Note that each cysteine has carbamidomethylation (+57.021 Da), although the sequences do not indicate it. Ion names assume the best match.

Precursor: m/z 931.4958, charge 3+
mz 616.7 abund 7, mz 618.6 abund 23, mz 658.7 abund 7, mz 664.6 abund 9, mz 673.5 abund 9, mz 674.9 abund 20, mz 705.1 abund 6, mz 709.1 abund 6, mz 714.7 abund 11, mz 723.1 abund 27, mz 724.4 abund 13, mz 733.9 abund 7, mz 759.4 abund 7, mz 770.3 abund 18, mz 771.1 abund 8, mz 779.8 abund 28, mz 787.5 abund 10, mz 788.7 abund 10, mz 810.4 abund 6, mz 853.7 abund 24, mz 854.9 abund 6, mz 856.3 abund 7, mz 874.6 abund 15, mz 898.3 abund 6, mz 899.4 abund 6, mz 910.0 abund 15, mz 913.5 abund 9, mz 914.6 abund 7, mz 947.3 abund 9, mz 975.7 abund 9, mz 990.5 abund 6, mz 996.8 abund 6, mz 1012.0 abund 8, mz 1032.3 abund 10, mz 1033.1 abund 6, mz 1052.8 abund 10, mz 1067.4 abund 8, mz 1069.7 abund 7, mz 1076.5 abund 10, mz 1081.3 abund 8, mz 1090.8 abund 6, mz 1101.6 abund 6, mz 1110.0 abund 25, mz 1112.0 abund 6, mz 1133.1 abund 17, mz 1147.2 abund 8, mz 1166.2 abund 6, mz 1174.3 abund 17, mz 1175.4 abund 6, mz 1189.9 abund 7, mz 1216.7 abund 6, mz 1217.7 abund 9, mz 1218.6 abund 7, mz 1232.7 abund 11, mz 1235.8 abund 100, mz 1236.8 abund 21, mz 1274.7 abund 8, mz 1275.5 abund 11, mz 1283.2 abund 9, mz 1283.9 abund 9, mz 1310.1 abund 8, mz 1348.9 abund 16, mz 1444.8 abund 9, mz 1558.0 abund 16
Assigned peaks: 618.6: y11++; 664.6: b12-H2O++; 673.5: b12++; 674.9: y12++; 723.1: b13++; 724.4: y13++; 779.8: b14++; 787.5: y7+; 874.6: y8+; 910.0: b16++; 975.7: y9+; 1012.0: y18++; 1217.7: b22++ or y11-H2O+; 1232.7: b11+; 1235.8: y11+; 1236.8: y11+ iso1; 1310.1: b24++; 1348.9: y12+; 1444.8: b13+; 1558.0: b14+
What it could be: {"KASEQLLEEGFIVLPYTSDDVVLAR": "99%"}
PTMs: none
Monoisotopic mass: 2791.4644 Da
Bond coverage: 9 of 24
Source protein: Thiazole synthase (thiG, O31618)
Location: 117-141
Cleavage: one end was not made by the enzyme
Order not fixed by the main ion series: K1-L7, E8-F11, P15-Y16, D19-A24

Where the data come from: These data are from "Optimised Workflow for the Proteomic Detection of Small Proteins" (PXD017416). Sampled organism(s): Bacillus subtilis subsp. subtilis str. 168. Sample conditions: strain: 168 trp+; material: cells (intracellular proteins); extract: Arg-C digest; method: LTQ Orbitrap Elite, CID. The technique used to fragment the peptides was CID. Fragment tolerance: 0.5 m/z.